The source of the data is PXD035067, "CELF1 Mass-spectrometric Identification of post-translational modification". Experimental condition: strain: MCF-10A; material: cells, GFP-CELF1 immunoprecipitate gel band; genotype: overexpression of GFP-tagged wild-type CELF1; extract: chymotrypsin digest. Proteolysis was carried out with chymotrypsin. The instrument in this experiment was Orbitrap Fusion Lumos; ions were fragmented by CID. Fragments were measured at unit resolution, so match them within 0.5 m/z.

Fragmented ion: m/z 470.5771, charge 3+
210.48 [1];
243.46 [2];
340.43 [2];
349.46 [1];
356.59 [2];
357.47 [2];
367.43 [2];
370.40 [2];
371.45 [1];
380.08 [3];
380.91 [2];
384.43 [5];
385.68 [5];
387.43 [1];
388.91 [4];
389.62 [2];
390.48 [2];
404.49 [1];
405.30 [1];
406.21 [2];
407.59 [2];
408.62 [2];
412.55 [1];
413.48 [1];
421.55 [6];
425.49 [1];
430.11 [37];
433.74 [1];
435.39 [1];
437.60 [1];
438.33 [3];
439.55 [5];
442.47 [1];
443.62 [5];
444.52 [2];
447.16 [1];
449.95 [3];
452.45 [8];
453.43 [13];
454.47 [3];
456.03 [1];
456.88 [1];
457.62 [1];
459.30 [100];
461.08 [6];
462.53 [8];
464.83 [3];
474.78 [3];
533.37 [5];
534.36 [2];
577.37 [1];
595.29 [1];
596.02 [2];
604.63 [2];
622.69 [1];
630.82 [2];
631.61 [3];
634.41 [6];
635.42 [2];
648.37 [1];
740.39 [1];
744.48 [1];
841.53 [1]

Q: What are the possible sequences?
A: TTRAM(ox)AQTAIKAM (confidence 99%)

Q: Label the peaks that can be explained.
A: 388.91 b7 2+, 430.11 b4, 439.55 b8 2+, 474.78 b9 2+, 533.37 y5, 534.36 y5 13C, 630.82 b12 2+, 634.41 y6, 635.42 y6 13C

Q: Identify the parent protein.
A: CUGBP Elav-like family member 1 (CELF1, Q92879), residues 156 to 168.

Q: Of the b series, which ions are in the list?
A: b4, b7, b8, b9 and b12.

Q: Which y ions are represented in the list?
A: y5 and y6.

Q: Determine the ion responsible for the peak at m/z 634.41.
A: The peak at m/z 634.41 belongs to y6, i.e. the last 6 residues (TAIKAM), charge 1+.